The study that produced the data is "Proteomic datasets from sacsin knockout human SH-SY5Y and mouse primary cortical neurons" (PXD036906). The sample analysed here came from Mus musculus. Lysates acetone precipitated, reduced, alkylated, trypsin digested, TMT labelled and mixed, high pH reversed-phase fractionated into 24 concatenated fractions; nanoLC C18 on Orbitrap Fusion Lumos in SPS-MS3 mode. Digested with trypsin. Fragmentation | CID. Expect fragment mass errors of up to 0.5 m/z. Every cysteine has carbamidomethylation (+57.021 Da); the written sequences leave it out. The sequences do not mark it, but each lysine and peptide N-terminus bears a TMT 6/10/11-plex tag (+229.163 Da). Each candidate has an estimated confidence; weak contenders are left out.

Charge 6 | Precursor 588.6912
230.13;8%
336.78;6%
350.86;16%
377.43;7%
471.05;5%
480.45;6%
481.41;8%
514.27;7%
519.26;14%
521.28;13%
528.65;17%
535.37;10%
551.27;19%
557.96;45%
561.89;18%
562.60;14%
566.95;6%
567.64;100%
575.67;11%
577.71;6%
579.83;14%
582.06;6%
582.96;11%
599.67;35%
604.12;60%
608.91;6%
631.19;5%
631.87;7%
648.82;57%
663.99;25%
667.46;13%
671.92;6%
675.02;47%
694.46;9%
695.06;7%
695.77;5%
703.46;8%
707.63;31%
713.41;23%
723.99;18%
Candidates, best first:
- KIPYVDSQGHFIKPDKPNGIK (0.95)
Molecular formula: C150[13C]20H273N34[15N]5O40
Theoretical neutral mass: 3526.1050 Da
Share of listed intensity explained: 22%
Bonds covered: 5 of 20
Protein match: UDP-N-acetylhexosamine pyrophosphorylase (Uap1, Q3UHZ7)
Species: Mus musculus
Measured neutral mass: 3526.104 Da
Peak assignments:
b2++	350.86
y6++	557.96
y11+++	648.82
y8++	663.99
b9++	723.99